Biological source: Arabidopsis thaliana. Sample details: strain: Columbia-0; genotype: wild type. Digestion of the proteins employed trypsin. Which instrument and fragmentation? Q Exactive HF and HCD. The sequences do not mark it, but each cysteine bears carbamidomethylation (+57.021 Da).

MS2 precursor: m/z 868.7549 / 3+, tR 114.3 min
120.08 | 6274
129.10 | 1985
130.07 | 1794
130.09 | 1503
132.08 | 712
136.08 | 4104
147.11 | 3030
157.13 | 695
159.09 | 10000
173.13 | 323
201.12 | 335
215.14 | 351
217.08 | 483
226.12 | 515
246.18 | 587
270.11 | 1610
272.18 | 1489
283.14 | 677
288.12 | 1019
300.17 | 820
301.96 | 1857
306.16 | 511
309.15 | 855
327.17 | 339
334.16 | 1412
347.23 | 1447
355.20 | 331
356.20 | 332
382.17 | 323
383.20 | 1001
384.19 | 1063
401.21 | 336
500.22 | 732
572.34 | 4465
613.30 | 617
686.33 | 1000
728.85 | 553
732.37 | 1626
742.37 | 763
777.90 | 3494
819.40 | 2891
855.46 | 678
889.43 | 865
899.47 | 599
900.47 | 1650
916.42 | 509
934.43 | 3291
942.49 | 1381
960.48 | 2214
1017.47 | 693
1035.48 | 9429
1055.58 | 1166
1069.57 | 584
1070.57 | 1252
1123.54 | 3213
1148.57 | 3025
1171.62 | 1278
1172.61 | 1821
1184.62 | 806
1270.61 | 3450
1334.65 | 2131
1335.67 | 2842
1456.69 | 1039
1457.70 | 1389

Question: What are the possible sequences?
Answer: KNGLEEAFAYFWITDSCPQTVK
Assignment confidence: 99%

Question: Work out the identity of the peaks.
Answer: 147.11 y1; 246.18 y2; 347.23 y3; 572.34 y5; 732.37 y6; 819.40 y7; 934.43 y8; 1035.48 y9; 1148.57 y10; 1334.65 y11; 300.17 b3; 742.37 b7; 889.43 b8; 960.48 b9; 1123.54 b10; 1270.61 b11; 1456.69 b12; 728.85 b12 2+; 129.10 y1-H2O; 130.09 y1-NH3; 916.42 y8-H2O; 1017.47 y9-H2O; 226.12 b2-NH3; 283.14 b3-NH3; 327.17 b6-H2O 2+; 173.13 int(TV-CO); 201.12 int(TV); 215.14 int(IT); 217.08 int(TD); 306.16 int(FW-CO); 334.16 int(FW); 120.08 immonium F; 136.08 immonium Y; 159.09 immonium W; 1335.67 y11 M+1; 1457.70 b12 M+1

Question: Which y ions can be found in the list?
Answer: y1, y2, y3, y5, y6, y7, y8, y9, y10 and y11.

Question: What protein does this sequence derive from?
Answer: Ribose-phosphate pyrophosphokinase 4 (PRS4, Q680A5), residues 293 to 314 (shared; other genes: 2).

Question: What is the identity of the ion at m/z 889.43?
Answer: Ion b8 is the peak at m/z 889.43: the first 8 residues (KNGLEEAF), charge 1+.

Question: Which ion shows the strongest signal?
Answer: The identity of the m/z 159.09 peak is immonium W: the immonium ion of tryptophan.